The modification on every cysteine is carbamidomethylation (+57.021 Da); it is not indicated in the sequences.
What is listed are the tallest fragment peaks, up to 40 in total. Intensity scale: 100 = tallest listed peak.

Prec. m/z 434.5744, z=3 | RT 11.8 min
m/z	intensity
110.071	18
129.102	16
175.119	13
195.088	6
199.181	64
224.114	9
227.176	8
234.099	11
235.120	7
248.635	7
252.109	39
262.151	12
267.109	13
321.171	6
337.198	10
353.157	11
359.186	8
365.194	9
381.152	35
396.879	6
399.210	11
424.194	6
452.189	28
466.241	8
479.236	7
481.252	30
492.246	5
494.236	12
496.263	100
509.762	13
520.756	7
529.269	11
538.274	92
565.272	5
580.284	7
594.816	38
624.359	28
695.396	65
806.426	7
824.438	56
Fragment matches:
y4+: 496.263
y10++: 538.274
y6+: 695.396
a2+: 199.181
y7+: 824.438
internal-GGH: 252.109
y11++: 594.816
internal-GGHE: 381.152
y8++: 481.252
y5+: 624.359
immonium H: 110.071
y1+: 175.119
y9++: 509.762
internal-HE: 267.109
y2+: 262.151
y3+: 399.210
y10-H2O++: 529.269
internal-IGGH: 365.194
b2+: 227.176
internal-HEAK: 466.241
y10+++: 359.186
internal-PH: 235.120
y4++: 248.635
y4-NH3+: 479.236
y7-H2O+: 806.426
internal-GH: 195.088
y11+++: 396.879
Proposed sequence: IIGGHEAKPHSR
ID confidence: high, 99%
Molecular formula: C56H92N20O16; Calculated monoisotopic mass: 1300.7000 Da; Precursor mass error: +1.0 ppm; Bond coverage: 11 of 11; Precursor neutral mass: 1300.701 Da

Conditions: The biological material was derived from Homo sapiens. The sample: clinical group: histologically normal; time: adult; material: natural killer cells; extract: SDS-PAGE gel protein fractionation; method: gel fractionation, LTQ Orbitrap Elite; fraction: 18. The experiment used HCD for fragmentation.